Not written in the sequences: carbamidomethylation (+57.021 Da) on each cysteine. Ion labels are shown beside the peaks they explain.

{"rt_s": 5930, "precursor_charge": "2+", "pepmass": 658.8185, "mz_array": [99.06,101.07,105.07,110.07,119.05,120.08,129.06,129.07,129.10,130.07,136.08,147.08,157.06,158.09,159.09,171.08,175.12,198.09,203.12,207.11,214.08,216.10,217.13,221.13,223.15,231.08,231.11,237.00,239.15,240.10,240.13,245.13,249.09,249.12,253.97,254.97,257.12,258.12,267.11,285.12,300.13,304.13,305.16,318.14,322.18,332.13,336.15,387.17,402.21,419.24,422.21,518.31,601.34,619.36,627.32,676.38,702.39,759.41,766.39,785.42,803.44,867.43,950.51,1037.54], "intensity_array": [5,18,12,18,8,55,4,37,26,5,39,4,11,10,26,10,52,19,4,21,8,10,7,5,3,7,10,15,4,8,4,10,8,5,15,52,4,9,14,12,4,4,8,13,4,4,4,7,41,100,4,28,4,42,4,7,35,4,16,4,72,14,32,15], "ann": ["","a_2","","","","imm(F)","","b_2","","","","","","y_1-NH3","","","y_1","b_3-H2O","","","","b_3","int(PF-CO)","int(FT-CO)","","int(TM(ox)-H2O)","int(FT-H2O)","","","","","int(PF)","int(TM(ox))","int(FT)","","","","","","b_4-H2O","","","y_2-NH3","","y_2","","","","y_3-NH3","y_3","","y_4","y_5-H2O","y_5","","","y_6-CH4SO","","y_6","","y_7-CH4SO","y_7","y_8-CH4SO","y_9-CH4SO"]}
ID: AGSSFTM(ox)TVPFR (secure)
Mods: oxidation on M7
Calculated mass: 1315.6231 Da
Precursor error: -0.5 ppm
Protein match: Titin (Ttn, A2ASS6)
Position in protein: 27989-28000
Neutral mass: 1315.622 Da

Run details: The sample under study is from Mus musculus. Recorded for this sample: material: quadriceps muscle; genotype: CARM1 muscle knockout; extract: monomethyl arginine immunoaffinity enrichment. The proteins were cleaved with trypsin. MS instrument: Q Exactive HF | fragmentation: HCD.